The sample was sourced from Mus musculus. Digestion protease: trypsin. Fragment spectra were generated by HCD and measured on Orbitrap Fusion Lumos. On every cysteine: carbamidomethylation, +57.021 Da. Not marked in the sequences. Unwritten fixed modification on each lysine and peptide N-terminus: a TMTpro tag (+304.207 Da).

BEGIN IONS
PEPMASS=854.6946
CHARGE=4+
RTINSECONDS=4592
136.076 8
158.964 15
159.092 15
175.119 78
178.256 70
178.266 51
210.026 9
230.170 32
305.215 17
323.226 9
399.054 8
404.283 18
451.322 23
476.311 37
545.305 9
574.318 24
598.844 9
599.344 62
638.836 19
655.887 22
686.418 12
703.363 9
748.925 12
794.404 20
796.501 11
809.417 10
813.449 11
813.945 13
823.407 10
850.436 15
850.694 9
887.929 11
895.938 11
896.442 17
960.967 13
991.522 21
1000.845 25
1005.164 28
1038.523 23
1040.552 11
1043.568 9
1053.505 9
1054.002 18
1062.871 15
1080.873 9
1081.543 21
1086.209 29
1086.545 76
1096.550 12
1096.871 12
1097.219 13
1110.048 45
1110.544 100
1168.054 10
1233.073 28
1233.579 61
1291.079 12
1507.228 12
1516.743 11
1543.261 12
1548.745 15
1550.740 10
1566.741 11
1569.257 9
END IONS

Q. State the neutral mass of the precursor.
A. 3414.749 Da, found by subtracting 1.00728 from the m/z and multiplying the difference by 4.

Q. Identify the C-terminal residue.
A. It is arginine (R).

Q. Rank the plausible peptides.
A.
* VKDMDLWEQQEEERITTMQLER, probability 0.99

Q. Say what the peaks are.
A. y_1 = 175.12, y_4 = 545.31, y_8 = 991.52, y_9 2+ = 574.32, y_10 2+ = 638.84, y_11 2+ = 703.36, y_14 2+ = 895.94, y_16 2+ = 1053.51, y_17 2+ = 1110.05, y_19 2+ = 1233.07, b_1 = 404.28, b_3 2+ = 476.31, b_5 2+ = 599.34, b_6 2+ = 655.89, b_7 2+ = 748.93, b_8 2+ = 813.45, y_12-H2O = 1516.74, prec-NH3 4+ = 850.44, int KDMD = 794.40, imm W = 159.09, cleaved tag = 305.22, b_8 2+ 13C = 813.95, y_14 2+ 13C = 896.44, y_16 2+ 13C = 1054.00, y_17 2+ 13C = 1110.54, y_19 2+ 13C = 1233.58

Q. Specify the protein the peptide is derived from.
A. Eukaryotic translation initiation factor 3 subunit A (Eif3a, P23116), residues 719 to 740.

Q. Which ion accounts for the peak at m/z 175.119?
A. m/z 175.119 corresponds to y_1, i.e. the last residue (R), charge 1+.

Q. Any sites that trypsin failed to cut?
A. Missed cleavages: 2; C-terminal to K2 and R14.

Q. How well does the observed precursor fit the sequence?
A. The m/z calculates to 854.6925, so the error is +2.5 ppm.